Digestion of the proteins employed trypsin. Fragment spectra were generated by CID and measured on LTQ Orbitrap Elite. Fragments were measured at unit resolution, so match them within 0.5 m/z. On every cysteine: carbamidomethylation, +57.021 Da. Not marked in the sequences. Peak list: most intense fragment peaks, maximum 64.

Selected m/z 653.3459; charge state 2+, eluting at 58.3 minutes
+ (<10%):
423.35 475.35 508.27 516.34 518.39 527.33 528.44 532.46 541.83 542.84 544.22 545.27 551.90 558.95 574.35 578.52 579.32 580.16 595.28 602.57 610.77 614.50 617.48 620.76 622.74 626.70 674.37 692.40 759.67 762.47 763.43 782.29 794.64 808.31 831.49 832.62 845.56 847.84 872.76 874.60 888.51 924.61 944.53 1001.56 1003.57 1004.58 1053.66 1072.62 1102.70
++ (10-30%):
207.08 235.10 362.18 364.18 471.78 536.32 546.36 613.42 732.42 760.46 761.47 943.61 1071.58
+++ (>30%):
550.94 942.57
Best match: AYEPLWAIGTGK
Confidence: toss-up
Alternative assignments: AYEPIWAIGTGK - toss-up
I/L variants: identical fragment masses.
Measured neutral mass: 1304.677 Da
Assigned peaks, assuming the first: a2 at 207.08 | b2 at 235.10 | y4 at 362.18 | b3 at 364.18 | y8(2+) at 423.35 | y9(2+) at 471.78 | y5 at 475.35 | y10(2+) at 536.32 | y6 at 546.36 | b5 at 574.35 | y7 at 732.42 | b6 at 760.46 | b7 at 831.49 | b7 13C at 832.62 | y8 at 845.56 | y9-H2O at 924.61 | y9 at 942.57 | y9 13C at 943.61 | b8 at 944.53 | b9 at 1001.56 | y10-H2O at 1053.66 | y10 at 1071.58 | y10 13C at 1072.62 | b10 at 1102.70